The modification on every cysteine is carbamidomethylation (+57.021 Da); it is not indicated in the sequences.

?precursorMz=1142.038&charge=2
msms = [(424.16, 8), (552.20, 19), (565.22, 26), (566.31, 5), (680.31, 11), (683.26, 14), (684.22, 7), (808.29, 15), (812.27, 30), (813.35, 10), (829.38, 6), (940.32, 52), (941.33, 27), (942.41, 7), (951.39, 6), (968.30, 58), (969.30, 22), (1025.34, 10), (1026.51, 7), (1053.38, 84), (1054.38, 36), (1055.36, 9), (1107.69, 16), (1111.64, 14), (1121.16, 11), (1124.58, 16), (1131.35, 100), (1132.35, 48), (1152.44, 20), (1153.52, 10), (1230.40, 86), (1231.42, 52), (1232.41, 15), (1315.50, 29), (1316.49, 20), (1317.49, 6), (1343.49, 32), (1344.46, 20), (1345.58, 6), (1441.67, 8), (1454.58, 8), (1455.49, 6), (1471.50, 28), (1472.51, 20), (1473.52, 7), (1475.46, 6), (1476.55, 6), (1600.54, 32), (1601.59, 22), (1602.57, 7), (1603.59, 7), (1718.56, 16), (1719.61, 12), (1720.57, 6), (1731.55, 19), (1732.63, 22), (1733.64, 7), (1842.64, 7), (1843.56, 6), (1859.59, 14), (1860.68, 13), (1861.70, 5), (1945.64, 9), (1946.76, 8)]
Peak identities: 565.22 y(4) | 680.31 y(5) | 808.29 y(6) | 968.30 y(7) | 1131.35 y(8) | 1230.40 y(9) | 1343.49 y(10) | 1471.50 y(11) | 1600.54 y(12) | 1731.55 y(13) | 1859.59 y(14) | 424.16 b(3) | 552.20 b(4) | 683.26 b(5) | 812.27 b(6) | 940.32 b(7) | 1053.38 b(8) | 1152.44 b(9) | 1315.50 b(10) | 1475.46 b(11) | 1603.59 b(12) | 1718.56 b(13) | 1945.64 b(15) | 951.39 y(7)-NH3 | 1454.58 y(11)-NH3 | 1842.64 y(14)-NH3 | 1025.34 a(8) | 684.22 b(5) isotope | 813.35 b(6) isotope | 941.33 b(7) isotope | 969.30 y(7) isotope | 1054.38 b(8) isotope | 1132.35 y(8) isotope | 1153.52 b(9) isotope | 1231.42 y(9) isotope | 1316.49 b(10) isotope | 1344.46 y(10) isotope | 1455.49 y(11)-NH3 isotope | 1472.51 y(11) isotope | 1476.55 b(11) isotope | 1601.59 y(12) isotope | 1719.61 b(13) isotope | 1732.63 y(13) isotope | 1843.56 y(14)-NH3 isotope | 1860.68 y(14) isotope | 1946.76 b(15) isotope
Matches:
#1 [Delta:H(2)C(2)]-LHFQMEQIVYCQDQVYR, 0.85
Theoretical neutral mass: 2282.0612 Da | Cleavages seen: 12 of 16 | Taxon: Homo sapiens | Precursor neutral mass: 2282.061 Da | Order taken from the database: L1-F3, Q14-V15, Y16-R17

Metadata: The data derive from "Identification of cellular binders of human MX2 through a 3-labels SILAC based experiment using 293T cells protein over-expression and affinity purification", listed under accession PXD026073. The sample was sourced from Homo sapiens. SILAC-labelled 293T cells transfected with tagged constructs; streptavidin affinity purification; pooled samples on SDS-PAGE, in-gel trypsin digestion; nanoLC C18 reversed phase, Orbitrap Velos Pro, data-dependent Top20 CID. Recorded for this sample: strain: 293T; material: cell lysate; extract: streptavidin affinity purification. Enzyme: trypsin. The instrument used was LTQ Orbitrap Velos. Fragment m/z values are accurate only to about 0.5.